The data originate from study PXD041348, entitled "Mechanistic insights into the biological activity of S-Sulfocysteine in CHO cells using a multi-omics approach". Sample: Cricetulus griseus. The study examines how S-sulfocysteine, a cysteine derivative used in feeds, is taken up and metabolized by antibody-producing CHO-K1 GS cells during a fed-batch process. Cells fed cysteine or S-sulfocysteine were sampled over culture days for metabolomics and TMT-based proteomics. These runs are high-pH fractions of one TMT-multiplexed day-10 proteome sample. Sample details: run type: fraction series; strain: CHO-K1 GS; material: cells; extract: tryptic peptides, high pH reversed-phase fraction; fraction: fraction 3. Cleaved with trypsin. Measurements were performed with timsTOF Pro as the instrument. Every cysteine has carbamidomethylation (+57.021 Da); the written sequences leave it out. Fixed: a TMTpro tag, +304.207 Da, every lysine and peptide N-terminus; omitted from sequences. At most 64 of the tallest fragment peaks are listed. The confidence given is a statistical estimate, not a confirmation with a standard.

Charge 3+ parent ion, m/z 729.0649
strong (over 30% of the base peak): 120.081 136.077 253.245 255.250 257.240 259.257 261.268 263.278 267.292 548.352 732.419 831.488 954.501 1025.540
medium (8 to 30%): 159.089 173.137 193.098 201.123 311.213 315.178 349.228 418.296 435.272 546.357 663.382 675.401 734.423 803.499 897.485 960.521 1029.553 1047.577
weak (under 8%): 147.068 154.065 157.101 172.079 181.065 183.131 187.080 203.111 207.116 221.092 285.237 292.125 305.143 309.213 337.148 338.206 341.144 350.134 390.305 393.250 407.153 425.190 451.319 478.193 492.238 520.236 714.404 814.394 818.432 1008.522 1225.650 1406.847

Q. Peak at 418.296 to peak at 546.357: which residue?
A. Subtraction gives 128.061, which matches the residue mass of glutamine (Q) (128.059).

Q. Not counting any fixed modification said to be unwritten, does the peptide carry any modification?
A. Negative.

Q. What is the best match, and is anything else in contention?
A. IQEGVESLAGYADIFLR
Reliability: high, 99%
Not ruled out: none found

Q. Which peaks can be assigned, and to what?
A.
y3 +FLR	435.272
y4 +I	548.352
y5 +D	663.382
y6 +A	734.423
y7 +Y	897.485
y8 +G	954.501
y9 +A	1025.540
y11 +SL	1225.650
b1 +I	418.296
b2 +Q	546.357
b3 +E	675.401
b4 +G	732.419
b5 +V	831.488
b6 +E	960.521
b7 +S	1047.577
y9-NH3	1008.522
b4-H2O	714.404
b7-H2O	1029.553
a1	390.305
a5	803.499
internal-GY-CO	193.098
internal-SL	201.123
internal-GY	221.092
internal-YAD	350.134
internal-GYAD	407.153
Imm-F	120.081
Imm-Y	136.077

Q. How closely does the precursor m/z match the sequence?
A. Error -1.0 ppm vs. calculated m/z 729.0657.